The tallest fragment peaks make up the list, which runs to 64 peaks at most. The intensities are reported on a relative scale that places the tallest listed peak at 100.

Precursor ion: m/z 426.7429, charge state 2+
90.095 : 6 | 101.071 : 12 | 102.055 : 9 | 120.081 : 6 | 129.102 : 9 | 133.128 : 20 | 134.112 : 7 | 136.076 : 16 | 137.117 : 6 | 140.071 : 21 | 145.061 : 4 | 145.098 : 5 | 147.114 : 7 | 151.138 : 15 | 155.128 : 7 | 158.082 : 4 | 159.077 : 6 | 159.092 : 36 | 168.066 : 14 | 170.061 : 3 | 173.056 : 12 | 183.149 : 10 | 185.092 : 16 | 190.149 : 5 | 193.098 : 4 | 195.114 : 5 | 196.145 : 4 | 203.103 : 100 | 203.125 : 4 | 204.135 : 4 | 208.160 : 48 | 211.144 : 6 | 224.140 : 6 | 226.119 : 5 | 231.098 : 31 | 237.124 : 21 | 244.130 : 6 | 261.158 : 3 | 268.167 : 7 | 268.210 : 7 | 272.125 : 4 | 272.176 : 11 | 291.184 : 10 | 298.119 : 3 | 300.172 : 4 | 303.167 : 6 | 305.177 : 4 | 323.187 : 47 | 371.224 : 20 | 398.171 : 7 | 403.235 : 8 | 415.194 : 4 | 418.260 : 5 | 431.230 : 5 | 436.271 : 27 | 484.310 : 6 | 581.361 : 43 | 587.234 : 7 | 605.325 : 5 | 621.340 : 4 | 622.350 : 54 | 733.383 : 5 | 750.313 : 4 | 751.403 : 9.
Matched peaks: [(581.361, "y(5)"), (371.224, "y(3)"), (133.128, "y(1)-H2O"), (136.076, "imm(Y)"), (151.138, "y(1)"), (173.056, "b(2)"), (291.184, "y(5)++"), (134.112, "y(1)-NH3"), (484.310, "y(4)"), (244.130, "a(3)"), (145.061, "a(2)"), (272.125, "b(3)")]
Top hit: DGVPIGYK(+4.03) (prob. 95%)
Chemical formula: C39H57[2H]4N9O12
Bonds covered: 5 of 7
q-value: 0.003
Source protein: Peptidyl-prolyl cis-trans isomerase H (PPIH, O43447)
Protein positions: 54-61
Observed mass: 851.471 Da
Order taken from the database: D1-G2, G6-Y7

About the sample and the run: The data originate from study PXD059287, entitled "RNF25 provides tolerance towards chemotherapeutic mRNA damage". Source species: Homo sapiens. Sample details: strain: HAP1; material: cells; dose: 5 µM; time: 4 hours; extract: diGly (ubiquitin remnant) peptide enrichment. The digestion used trypsin. Spectra were recorded on Q Exactive Plus using HCD fragmentation.